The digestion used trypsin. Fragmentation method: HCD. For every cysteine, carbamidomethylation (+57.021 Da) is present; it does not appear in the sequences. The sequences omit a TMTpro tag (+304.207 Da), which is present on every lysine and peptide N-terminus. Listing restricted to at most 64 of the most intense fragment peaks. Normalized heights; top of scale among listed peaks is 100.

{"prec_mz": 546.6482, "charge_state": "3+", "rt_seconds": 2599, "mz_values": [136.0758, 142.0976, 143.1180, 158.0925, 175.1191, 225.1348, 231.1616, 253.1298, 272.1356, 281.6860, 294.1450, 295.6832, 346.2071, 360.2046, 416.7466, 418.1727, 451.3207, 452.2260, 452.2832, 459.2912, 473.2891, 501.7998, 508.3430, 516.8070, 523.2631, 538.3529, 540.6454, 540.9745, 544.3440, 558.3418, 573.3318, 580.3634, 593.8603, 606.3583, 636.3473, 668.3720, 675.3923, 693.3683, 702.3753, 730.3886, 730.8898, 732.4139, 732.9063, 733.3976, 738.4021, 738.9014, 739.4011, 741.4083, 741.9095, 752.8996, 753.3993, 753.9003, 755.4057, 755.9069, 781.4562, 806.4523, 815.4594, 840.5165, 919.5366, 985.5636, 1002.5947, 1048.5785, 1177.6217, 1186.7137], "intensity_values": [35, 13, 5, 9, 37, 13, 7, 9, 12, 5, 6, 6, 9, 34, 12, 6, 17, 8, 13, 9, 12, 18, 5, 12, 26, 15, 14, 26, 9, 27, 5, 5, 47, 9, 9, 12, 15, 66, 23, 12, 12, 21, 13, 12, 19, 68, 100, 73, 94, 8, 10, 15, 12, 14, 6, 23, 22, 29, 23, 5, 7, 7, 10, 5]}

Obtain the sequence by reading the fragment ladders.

Converting the precursor at m/z 546.6482 (3+) to neutral mass gives 1636.923 Da.

y series | from C-terminus | start H2O + H+ (19.018):
y1 175.1191: +156.1013 = R
y3 452.2260: +277.1069 = perhaps N + Y (order unknown)
y4 523.2631: +71.0371 = A
y5 636.3473: +113.0842 = L/I
y6 693.3683: +57.0210 = G
y7 806.4523: +113.0840 = L/I
y8 919.5366: +113.0843 = L/I
y9 1048.5785: +129.0419 = E
y10 1177.6217: +129.0432 = E
Difference between MH+ and the last y ion: 460.31 = R with the terminal +304.21

b ions: N-terminus first, starting mass one proton (1.007):
b? 1002.5947: +1001.5874 = a stretch that the mass alone does not identify
b? 1186.7137: +184.1190 = perhaps A + L/I (order unknown)
MH+ minus water minus the last b ion: 433.21 = a stretch that the mass alone does not identify

That gives REELLGLA{277.1069}R; these steps do not settle the rest. L is written for L/I.

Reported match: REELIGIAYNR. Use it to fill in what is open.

277.1069 Da is YN, whose residues add up to 277.106.
Calculated mass 1636.922 Da; observed 1636.923 Da.

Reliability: 99%
Labelled peaks: imm Y (136.0758), y1-NH3 (158.0925), y1 (175.1191), b1 2+ (231.1616), y2-NH3 (272.1356), b2 2+ (295.6832), b3 2+ (360.2046), b4 2+ (416.7466), y3 (452.2260), b5 2+ (473.2891), b6 2+ (501.7998), y4 (523.2631), precursor-H2O 3+ (540.6454), precursor-NH3 3+ (540.9745), b7 2+ (558.3418), b2-NH3 (573.3318), b8 2+ (593.8603), y5 (636.3473), b9 2+ (675.3923), y6 (693.3683), b3-NH3 (702.3753), b10 2+ (732.4139), y7 (806.4523), b4-NH3 (815.4594), y8 (919.5366), b6-NH3 (985.5636), b6 (1002.5947), y9 (1048.5785), y10 (1177.6217), b8 (1186.7137)